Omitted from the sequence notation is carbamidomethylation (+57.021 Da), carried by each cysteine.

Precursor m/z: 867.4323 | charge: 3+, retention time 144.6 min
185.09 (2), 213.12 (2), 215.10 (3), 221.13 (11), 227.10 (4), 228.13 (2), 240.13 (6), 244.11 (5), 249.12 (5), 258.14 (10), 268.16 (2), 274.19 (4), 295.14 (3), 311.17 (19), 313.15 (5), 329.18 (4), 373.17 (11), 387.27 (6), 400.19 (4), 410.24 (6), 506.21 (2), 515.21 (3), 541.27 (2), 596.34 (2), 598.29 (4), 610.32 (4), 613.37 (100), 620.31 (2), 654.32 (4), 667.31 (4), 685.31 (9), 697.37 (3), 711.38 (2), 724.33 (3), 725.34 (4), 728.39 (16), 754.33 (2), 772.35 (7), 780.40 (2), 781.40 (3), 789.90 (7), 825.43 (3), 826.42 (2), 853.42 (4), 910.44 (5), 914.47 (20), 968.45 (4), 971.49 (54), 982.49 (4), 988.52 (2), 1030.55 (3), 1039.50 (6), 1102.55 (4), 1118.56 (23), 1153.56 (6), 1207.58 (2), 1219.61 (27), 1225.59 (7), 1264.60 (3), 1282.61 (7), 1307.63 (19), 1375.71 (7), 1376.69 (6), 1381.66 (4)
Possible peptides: {"SAVDPSQSPLGWGVTFGWDPELVR": "99%"}
Mods: none
Theoretical neutral mass: 2599.2707 Da
Precursor error: +1.7 ppm
Intensity explained: 75%
Bonds covered: 16 of 23
Observed mass: 2599.275 Da
Termini: one end was not made by the enzyme
Peaks accounted for: int(PS) 185.09, int(VD) 215.10, int(TF-CO) 221.13, int(PE) 227.10, b3-H2O 240.13, int(GW) 244.11, int(TF) 249.12, b3 258.14, int(PLG) 268.16, y2 274.19, int(PSQ-H2O) 295.14, int(PSQ) 313.15, b4 373.17, y3 387.27, int(PSQS) 400.19, int(FGWD) 506.21, y5-NH3 596.34, y5 613.37, b7-H2O 667.31, b7 685.31, y6 728.39, b8-H2O 754.33, b8 772.35, y13(2+) 781.40, y7 914.47, y8 971.49, b10 982.49, b11 1039.50, y9 1118.56, b12-H2O 1207.58, y10 1219.61, b12 1225.59, b13-H2O 1264.60, b13 1282.61, y12 1375.71, b14 1381.66

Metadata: The biological material was derived from Nematostella vectensis. Protease for the digest: trypsin. MS2 spectra: HCD, acquired on Q Exactive.